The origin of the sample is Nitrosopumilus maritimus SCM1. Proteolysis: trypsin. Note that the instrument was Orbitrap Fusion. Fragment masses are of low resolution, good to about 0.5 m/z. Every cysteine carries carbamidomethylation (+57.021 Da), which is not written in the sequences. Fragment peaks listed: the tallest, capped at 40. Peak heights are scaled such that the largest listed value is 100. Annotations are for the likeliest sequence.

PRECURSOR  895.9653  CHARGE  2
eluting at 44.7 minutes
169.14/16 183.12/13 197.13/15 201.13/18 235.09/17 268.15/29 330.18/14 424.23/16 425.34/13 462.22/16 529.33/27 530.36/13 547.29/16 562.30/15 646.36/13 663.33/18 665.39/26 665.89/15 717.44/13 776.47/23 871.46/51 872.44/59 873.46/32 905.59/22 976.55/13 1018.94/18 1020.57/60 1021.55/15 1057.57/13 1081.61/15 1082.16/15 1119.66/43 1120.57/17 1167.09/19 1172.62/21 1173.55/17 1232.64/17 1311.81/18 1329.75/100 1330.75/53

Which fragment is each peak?
y6 (562.30), y7 (663.33), y8 (776.47), y9 (905.59), y10 (1020.57), y11 (1119.66), y12 (1232.64), y13 (1329.75), y13++ (665.39), b2 (201.13), b4 (462.22), y7-NH3 (646.36), y13-H2O (1311.81), b2-H2O (183.12), b3-H2O (330.18), y10 iso1 (1021.55), y11 iso1 (1120.57), y13 iso1 (1330.75)

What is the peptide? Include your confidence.
#1 LSFNPLVDELTAADGTK (prob. 0.99)

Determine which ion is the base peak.
Ion: y13. m/z: 1329.75. Corresponds to the last 13 residues (PLVDELTAADGTK), charge 1+.

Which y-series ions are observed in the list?
y6, y7, y8, y9, y10, y11, y12 and y13.